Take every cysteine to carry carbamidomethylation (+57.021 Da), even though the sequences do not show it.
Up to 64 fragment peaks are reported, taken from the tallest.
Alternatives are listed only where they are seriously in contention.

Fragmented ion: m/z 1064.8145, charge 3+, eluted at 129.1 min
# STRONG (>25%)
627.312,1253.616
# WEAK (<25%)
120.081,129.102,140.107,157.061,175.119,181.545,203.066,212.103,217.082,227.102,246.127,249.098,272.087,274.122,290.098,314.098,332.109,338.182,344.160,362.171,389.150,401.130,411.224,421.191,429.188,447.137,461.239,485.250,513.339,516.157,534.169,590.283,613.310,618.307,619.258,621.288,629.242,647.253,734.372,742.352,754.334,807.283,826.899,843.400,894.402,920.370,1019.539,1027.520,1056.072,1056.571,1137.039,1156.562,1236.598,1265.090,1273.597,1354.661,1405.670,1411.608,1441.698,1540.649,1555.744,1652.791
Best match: SDSEDICLFTKDEPNSTPEK(prop)TEQFYR
Reliability: 0.90
Modified residues: propionylation on K20
Chemical formula: C137H206N34O52S
Mass error: -0.8 ppm
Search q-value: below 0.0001
Order taken from the database: S1-D2, E4-D5, F9-D12
Peak identities: F immonium 120.081, y1 175.119, b2 203.066, int(PN) 212.103, int(SE) 217.082, int(EP) 227.102, int(IC-CO) 246.127, b3-H2O 272.087, int(IC) 274.122, b3 290.098, int(DSE-H2O) 314.098, int(DSE) 332.109, y2 338.182, int(DIC) 389.150, b4-H2O 401.130, int(PEK(prop)) 411.224, int(CLF) 421.191, int(DSED) 447.137, y3 485.250, b5-H2O 516.157, b5 534.169, y4 613.310, y9-H2O 2+ 618.307, a6 619.258, y9 2+ 627.312, b6-H2O 629.242, b6 647.253, y5 742.352, b7 807.283, y13 2+ 826.899, y6 843.400, b8 920.370, y7 1027.520, y18 2+ 1137.039, y8 1156.562, y9-NH3 1236.598, y9 1253.616, y20-NH3 2+ 1265.090, y20 2+ 1273.597, y10 1354.661, b12 1411.608, y11 1441.698, b13 1540.649, y12 1555.744, y13 1652.791

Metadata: The study's record names Escherichia coli and Homo sapiens. Sample conditions: strain: A549; material: cells; treatment: no fixation; dose: 1 mM labeling reagent; time: 30 min labeling; medium: Ham's F-12K with 10% FBS. Peptides were produced with trypsin as the protease. Acquisition: HCD on Orbitrap Eclipse.